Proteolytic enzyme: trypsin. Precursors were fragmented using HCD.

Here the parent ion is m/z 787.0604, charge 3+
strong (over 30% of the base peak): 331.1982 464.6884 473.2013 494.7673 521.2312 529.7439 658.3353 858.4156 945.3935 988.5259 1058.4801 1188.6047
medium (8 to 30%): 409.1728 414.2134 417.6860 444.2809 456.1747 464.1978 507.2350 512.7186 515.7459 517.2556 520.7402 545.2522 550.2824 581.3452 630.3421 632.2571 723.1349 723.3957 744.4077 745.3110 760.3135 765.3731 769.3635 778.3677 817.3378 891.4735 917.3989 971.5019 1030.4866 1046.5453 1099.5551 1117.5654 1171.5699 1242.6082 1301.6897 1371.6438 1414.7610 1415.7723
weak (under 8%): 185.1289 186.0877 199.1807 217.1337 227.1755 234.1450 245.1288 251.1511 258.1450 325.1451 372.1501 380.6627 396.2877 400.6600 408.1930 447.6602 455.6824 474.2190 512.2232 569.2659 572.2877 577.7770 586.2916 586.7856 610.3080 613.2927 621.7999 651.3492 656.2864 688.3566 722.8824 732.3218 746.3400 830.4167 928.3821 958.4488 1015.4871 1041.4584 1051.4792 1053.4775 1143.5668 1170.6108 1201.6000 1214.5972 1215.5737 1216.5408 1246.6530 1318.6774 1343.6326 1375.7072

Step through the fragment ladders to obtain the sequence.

A neutral mass of 2358.159 Da follows from the precursor at m/z 787.0604 with charge 3+.

We read the y series from the C-terminus, starting from water plus a proton (19.018):
y2 234.1450: +215.1272 = a gap that could be K + S
y3 331.1982: +97.0532 = P
y4 444.2809: +113.0827 = L/I
y5 581.3452: +137.0643 = H
y6 744.4077: +163.0625 = Y
y7 891.4735: +147.0658 = F
y8 988.5259: +97.0524 = P
y9 1117.5654: +129.0395 = E
y10 1188.6047: +71.0393 = A
y11 1301.6897: +113.0850 = L/I
End of the y ladder to MH+: 1057.48 = unidentified residues

The b ladder begins at 1.007 (a proton) and is read from the N-terminus:
b 632.2571: +631.2498 = unidentified residues
b 760.3135: +128.0564 = Q
b 817.3378: +57.0243 = G
b 945.3935: +128.0557 = Q
b 1058.4801: +113.0866 = L/I
b 1171.5699: +113.0898 = L/I
b 1242.6082: +71.0383 = A
b 1371.6438: +129.0356 = E

That gives <gap 631.2498>QGQLLAEPFYHLP<gap 215.1272>; these steps do not settle the rest. L = Leu or Ile.

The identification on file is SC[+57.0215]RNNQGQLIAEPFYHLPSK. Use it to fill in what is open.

631.2498 Da is SC[+57.0215]RNN, whose residues add up to 631.250.
215.1272 Da is SK, whose residues add up to 215.127.
Calculated mass 2358.154 Da; observed 2358.159 Da.

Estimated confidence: 99%
Matched peaks: [(185.1289, "IA internal"), (186.0877, "QG internal"), (199.1807, "LI-CO internal"), (217.1337, "PF-CO internal"), (227.1755, "LI internal"), (234.1450, "y2+"), (245.1288, "PF internal"), (251.1511, "HL internal"), (331.1982, "y3+"), (372.1501, "b6-NH3++"), (380.6627, "b6++"), (400.6600, "b7-NH3++"), (408.1930, "PFY internal"), (409.1728, "b7++"), (414.2134, "YHL internal"), (444.2809, "y4+"), (464.1978, "b8-H2O++"), (464.6884, "b8-NH3++"), (473.2013, "b8++"), (494.7673, "y8++"), (520.7402, "b9-H2O++"), (521.2312, "b9-NH3++"), (529.7439, "b9++"), (545.2522, "PFYH internal"), (550.2824, "y9-H2O++"), (577.7770, "b10-NH3++"), (581.3452, "y5+"), (586.2916, "b10++"), (613.2927, "b11-NH3++"), (621.7999, "b11++"), (632.2571, "b5+"), (651.3492, "y11++"), (658.3353, "PFYHL internal"), (732.3218, "a6+"), (744.4077, "y6+"), (760.3135, "b6+"), (817.3378, "b7+"), (891.4735, "y7+"), (917.3989, "a8+"), (945.3935, "b8+"), (958.4488, "b16++"), (971.5019, "y8-NH3+"), (988.5259, "y8+"), (1030.4866, "a9+"), (1041.4584, "b9-NH3+"), (1058.4801, "b9+"), (1099.5551, "y9-H2O+"), (1117.5654, "y9+"), (1143.5668, "a10+"), (1171.5699, "b10+"), (1188.6047, "y10+"), (1242.6082, "b11+"), (1301.6897, "y11+"), (1371.6438, "b12+")]